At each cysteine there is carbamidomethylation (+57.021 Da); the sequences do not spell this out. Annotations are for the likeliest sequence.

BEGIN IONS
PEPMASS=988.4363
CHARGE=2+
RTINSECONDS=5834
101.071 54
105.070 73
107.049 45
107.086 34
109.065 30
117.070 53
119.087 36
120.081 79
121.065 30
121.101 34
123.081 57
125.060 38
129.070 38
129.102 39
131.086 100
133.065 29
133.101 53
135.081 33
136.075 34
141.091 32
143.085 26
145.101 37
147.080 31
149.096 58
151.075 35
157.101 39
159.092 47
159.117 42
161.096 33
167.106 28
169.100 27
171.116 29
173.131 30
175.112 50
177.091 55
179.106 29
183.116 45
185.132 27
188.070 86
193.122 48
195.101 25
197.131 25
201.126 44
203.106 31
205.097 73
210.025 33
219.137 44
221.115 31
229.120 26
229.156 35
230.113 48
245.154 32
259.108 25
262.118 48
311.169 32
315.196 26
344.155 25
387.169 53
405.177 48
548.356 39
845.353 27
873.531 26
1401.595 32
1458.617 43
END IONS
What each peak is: {"205.10": "y1 +W", "1401.60": "y12", "1458.62": "y13 +G", "405.18": "b3 +EFQ", "259.11": "b2-18", "387.17": "b3-18", "101.07": "imm Q", "120.08": "imm F", "159.09": "imm W"}
Match: EFQIGPCEGISMGDHLW
Posterior probability: 90%
Runners-up: none found
Molecular formula: C87H126N22O27S2 | Precursor mass error: -1.2 ppm | Matched intensity: 18% | Backbone bonds with an ion: 4 of 16 | Protein match: Glutamine synthetase (GLUL, P15104) | Location: 203-219 | Organism: Homo sapiens

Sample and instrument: Sampled organism(s): Homo sapiens. Digestion was done with chymotrypsin. Instrument: Q Exactive Plus; fragmentation: HCD.